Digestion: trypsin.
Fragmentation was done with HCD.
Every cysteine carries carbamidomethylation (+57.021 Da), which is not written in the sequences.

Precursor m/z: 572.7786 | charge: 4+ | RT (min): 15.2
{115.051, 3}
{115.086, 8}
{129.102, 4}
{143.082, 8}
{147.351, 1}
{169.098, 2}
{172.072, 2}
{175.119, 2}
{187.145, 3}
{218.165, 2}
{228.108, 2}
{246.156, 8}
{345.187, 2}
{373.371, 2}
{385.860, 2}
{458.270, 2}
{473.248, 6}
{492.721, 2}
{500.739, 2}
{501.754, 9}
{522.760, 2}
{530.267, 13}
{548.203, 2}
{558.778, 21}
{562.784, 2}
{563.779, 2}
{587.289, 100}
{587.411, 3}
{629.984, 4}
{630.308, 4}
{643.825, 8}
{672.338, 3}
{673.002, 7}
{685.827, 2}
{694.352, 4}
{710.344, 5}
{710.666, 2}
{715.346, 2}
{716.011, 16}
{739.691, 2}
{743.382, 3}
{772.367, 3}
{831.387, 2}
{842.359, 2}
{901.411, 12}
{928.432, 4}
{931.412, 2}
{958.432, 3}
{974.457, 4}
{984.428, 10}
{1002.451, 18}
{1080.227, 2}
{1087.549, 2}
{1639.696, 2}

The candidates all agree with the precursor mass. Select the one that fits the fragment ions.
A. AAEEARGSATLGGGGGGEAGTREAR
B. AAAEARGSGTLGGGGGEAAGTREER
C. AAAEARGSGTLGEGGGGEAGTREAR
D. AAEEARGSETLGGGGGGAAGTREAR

D fits best. Matched b and y ions: 9 for A, 5 for B, 7 for C and 17 for D.

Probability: 0.99
Assignments: 115.051 GG internal; 115.086 a2+; 143.082 b2+; 172.072 GGG internal; 175.119 y1+; 246.156 y2+; 345.187 y6++; 473.248 y10++; 492.721 b10-H2O++; 501.754 y11++; 530.267 y12++; 558.778 y13++; 587.289 y14++; 629.984 y21+++; 643.825 y15++; 672.338 y6-NH3+; 673.002 y22+++; 694.352 y16++; 716.011 y23+++; 739.691 y24+++; 743.382 y7-NH3+; 772.367 b8+; 974.457 a10+; 984.428 b10-H2O+; 1002.451 b10+